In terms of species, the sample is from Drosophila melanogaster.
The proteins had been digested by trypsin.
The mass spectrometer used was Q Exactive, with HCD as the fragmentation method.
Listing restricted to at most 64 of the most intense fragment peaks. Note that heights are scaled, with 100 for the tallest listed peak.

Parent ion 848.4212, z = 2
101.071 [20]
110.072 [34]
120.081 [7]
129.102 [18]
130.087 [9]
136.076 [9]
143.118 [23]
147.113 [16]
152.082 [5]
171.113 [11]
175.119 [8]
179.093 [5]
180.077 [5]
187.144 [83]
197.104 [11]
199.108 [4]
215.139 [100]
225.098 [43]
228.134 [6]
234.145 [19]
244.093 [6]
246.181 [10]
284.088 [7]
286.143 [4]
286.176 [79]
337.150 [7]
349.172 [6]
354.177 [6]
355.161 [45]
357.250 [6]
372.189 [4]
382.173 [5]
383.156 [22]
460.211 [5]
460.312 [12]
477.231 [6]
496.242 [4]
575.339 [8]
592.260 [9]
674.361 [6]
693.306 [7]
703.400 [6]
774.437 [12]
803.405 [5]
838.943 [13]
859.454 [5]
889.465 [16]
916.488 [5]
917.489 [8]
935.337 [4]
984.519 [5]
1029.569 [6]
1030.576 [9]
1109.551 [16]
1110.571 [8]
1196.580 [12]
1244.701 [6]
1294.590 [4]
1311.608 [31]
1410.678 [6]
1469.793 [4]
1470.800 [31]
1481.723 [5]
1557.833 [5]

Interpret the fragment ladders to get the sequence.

The neutral mass of the precursor (m/z 848.4212, 2+) is 1694.828 Da.

In the y series, reading runs from the C-terminus and begins at water plus a proton (19.018):
y1 147.113: +128.095 = K
y2 246.181: +99.068 = V
y4 460.312: +214.131 = a gap that may be L/I + T (this step gives no order)
y5 575.339: +115.027 = D
y6 703.400: +128.061 = Q
y7 774.437: +71.037 = A
y8 889.465: +115.028 = D
y10 1109.551: +220.086 = a gap that may be G + Y (this step gives no order)
y11 1196.580: +87.029 = S
y12 1311.608: +115.028 = possibly D
y13 1410.678: +99.070 = V
y14 1481.723: +71.045 = A
Last y ion to MH+: 214.11 = a gap that may be D + V, or L/I + T (this step gives no order)

The b series goes from the N-terminus, and its starting value is a proton (1.007):
b2 215.139: +214.132 = a gap that may be L/I + T (this step gives no order)
b3 286.176: +71.037 = A

Putting the steps together: [gap 214.132]AV[gap 115.028]S[gap 220.086]DAQD[gap 214.131]VK. This is not a full sequence.

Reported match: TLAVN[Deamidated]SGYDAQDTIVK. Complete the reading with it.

Gap 214.132 -> TL (214.132)
Gap 115.028 -> N[Deamidated] (115.027)
Gap 220.086 -> GY (220.085)
Gap 214.131 -> TI (214.132)
Total: 1694.836 Da calculated, 1694.828 Da from the precursor.

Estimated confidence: secure, 99%
Explained peaks:
| m/z | ion |
|---|---|
| 215.139 | b2 |
| 187.144 | a2 |
| 286.176 | b3 |
| 1311.608 | y12 |
| 143.118 | int AV-CO |
| 101.071 | Imm-Q |
| 129.102 | y1-H2O |
| 147.113 | y1 |
| 889.465 | y8 |
| 1109.551 | y10 |
| 460.312 | y4 |
| 774.437 | y7 |
| 1196.580 | y11 |
| 171.113 | int AV |
| 246.181 | y2 |
| 130.087 | y1-NH3 |
| 136.076 | Imm-Y |
| 575.339 | y5 |
| 1410.678 | y13 |
| 244.093 | int QD |
| 703.400 | y6 |
| 1481.723 | y14 |
| 286.143 | int AVN[Deamidated] |
| 1294.590 | y12-NH3 |